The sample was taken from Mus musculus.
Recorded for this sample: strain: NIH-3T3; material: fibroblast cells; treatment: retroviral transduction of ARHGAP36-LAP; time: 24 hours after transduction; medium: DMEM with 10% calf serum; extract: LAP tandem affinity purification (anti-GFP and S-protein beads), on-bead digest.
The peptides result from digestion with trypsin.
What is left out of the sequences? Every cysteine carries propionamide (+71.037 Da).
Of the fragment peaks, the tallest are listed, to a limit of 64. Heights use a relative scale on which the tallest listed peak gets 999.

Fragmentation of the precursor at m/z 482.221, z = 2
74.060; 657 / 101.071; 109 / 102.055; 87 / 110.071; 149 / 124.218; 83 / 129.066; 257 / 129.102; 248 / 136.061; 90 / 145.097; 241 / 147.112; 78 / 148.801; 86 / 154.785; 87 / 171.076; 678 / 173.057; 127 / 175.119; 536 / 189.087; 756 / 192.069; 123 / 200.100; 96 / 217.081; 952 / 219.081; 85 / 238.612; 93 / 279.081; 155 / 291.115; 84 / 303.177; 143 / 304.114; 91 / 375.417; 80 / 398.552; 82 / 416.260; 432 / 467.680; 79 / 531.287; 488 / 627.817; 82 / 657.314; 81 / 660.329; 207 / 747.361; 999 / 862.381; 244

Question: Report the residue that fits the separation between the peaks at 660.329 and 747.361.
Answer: The residue mass of serine (S) is 87.032, which matches the gap of 87.032.

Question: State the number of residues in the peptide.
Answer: Length: 8 residues.

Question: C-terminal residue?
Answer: R, arginine.

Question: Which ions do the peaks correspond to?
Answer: 74.060 -> a(1); 101.071 -> imm. Q; 102.055 -> imm. E; 175.119 -> y(1); 189.087 -> a(2); 217.081 -> b(2); 303.177 -> y(2); 304.114 -> b(3); 416.260 -> y(3); 531.287 -> y(4); 660.329 -> y(5); 747.361 -> y(6); 862.381 -> y(7)

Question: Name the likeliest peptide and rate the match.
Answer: TDSEDLQR (prob. 99%)

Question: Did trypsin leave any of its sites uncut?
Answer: None were missed.

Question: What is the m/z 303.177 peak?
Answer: m/z 303.177 is y(2): the last 2 residues (QR), charge 1+.